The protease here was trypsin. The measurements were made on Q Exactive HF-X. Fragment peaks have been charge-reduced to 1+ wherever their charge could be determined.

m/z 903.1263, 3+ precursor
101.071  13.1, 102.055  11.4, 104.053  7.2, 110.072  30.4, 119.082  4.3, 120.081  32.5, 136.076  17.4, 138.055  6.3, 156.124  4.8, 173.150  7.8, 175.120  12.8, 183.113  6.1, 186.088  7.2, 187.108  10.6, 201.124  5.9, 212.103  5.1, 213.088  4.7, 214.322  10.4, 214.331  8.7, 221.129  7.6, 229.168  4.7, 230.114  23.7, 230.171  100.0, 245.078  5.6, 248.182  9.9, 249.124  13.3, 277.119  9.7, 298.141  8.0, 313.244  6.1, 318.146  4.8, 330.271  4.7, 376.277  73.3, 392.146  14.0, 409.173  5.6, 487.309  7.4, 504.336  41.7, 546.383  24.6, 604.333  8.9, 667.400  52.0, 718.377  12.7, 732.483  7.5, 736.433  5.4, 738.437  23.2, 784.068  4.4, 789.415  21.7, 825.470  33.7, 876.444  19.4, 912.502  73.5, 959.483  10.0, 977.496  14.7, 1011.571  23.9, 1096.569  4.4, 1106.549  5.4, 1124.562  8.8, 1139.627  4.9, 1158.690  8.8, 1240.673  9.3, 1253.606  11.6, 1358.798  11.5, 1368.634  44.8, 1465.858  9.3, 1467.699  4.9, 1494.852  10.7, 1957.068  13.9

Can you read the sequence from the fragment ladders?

A precursor at m/z 903.1263 with charge 3+ means a neutral mass of 2706.357 Da.

y series read C-terminus first; origin at water plus a proton (19.018):
y1 376.277: +357.259 = K(+229.16)
y2 504.336: +128.059 = Q
y3 667.400: +163.064 = Y
y4 738.437: +71.037 = A
y5 825.470: +87.033 = S
y6 912.502: +87.032 = S
y7 1011.571: +99.069 = V
y8 1139.627: +128.056 = Q
y9 1240.673: +101.046 = T
From the last y ion to the whole peptide (MH+): 1466.69 = an unresolved gap

b ladder as read from the N-terminus, with a proton (1.007) as the base:
b ion 604.333: +603.326 = an unresolved gap
b ion 718.377: +114.044 = N
b ion 789.415: +71.038 = A
b ion 876.444: +87.029 = S
b ion 977.496: +101.052 = T
b ion 1124.562: +147.066 = F
b ion 1253.606: +129.044 = E
b ion 1368.634: +115.028 = D
b ion 1467.699: +99.065 = V

Together the steps give <603.326>NASTFEDVTQVSSAYQK(+229.16), with each open stretch written as its mass.

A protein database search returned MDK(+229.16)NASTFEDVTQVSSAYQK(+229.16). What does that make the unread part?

Gap 603.326 -> MDK(+229.16) (603.325)
Calculated mass 2706.358 Da; observed 2706.357 Da.

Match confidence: 99%
Fragment assignments: {"cleaved tag": 230.171, "y6": 912.502, "y1": 376.277, "y3": 667.400, "b10": 1368.634, "y2": 504.336, "y5": 825.470, "Imm-F": 120.081, "y7": 1011.571, "internal TQ": 230.114, "y4": 738.437, "b5": 789.415, "b6": 876.444, "Imm-Y": 136.076, "b7": 977.496, "internal FED": 392.146, "internal TF": 249.124, "Imm-Q": 101.071, "b4": 718.377, "b9": 1253.606, "Imm-E": 102.055, "internal VS": 187.108, "b7-H2O": 959.483, "internal FE": 277.119, "y9": 1240.673, "b3": 604.333, "b8": 1124.562, "internal TF-CO": 221.129, "y2-NH3": 487.309, "Imm-M": 104.053, "internal NA": 186.088, "internal VT-H2O": 183.113, "internal VT": 201.124, "internal SSAY": 409.173, "internal ED": 245.078, "b8-H2O": 1106.549, "internal TQ-H2O": 212.103, "y8": 1139.627, "b11": 1467.699, "a8": 1096.569}